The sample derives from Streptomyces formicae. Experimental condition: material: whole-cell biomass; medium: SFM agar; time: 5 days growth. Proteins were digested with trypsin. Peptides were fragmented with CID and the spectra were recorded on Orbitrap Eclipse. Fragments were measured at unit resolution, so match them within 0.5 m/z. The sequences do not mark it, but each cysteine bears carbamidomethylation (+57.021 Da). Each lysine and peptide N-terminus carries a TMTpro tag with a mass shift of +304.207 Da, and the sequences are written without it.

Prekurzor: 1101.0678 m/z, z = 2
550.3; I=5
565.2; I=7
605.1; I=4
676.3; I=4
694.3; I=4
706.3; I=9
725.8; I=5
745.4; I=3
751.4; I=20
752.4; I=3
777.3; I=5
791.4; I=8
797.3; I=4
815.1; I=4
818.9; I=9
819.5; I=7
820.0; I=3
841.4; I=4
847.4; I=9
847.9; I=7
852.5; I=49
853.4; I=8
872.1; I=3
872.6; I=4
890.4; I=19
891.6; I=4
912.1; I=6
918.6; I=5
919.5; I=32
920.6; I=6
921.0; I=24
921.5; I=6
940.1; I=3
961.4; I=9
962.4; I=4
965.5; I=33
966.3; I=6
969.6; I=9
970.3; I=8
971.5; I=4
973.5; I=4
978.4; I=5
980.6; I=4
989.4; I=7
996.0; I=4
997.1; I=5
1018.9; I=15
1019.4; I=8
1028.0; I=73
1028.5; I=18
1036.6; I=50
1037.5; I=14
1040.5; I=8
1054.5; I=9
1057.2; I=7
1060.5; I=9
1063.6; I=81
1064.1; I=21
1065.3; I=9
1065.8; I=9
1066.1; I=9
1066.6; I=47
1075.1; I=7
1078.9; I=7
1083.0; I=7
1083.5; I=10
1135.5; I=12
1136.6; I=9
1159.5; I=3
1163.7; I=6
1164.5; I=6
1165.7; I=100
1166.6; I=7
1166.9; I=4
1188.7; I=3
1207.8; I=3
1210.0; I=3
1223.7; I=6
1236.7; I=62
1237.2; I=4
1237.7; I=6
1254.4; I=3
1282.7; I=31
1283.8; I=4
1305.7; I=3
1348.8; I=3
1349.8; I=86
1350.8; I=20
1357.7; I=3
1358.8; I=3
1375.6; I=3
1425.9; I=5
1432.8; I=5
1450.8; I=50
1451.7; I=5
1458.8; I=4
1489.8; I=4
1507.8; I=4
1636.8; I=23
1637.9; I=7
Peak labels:
- 694.3: y7
- 751.4: y8 +G
- 852.5: y9 +T
- 965.5: y10 +L
- 1036.6: y11 +A
- 1135.5: y12 +V
- 1282.7: y13 +F
- 919.5: b6
- 1066.6: b7 +F
- 1165.7: b8 +V
- 1236.7: b9 +A
- 1349.8: b10 +L
- 1450.8: b11 +T
- 1507.8: b12 +G
- 1636.8: b13 +E
- 676.3: y7-H2O
- 1432.8: b11-H2O
- 1489.8: b12-H2O
- 752.4: y8 13C
- 853.4: y9 13C
- 920.6: b6 13C
- 966.3: y10 13C
- 1037.5: y11 13C
- 1136.6: y12 13C
- 1166.6: b8 13C
- 1283.8: y13 13C
- 1350.8: b10 13C
- 1451.7: b11 13C
- 1637.9: b13 13C
Putative peptide: ASLEDVFVALTGEGFDVAG [confident]
Molecular formula: C93[13C]7H154N20[15N]2O33; Bond coverage: 8 of 18; Measured neutral mass: 2200.121 Da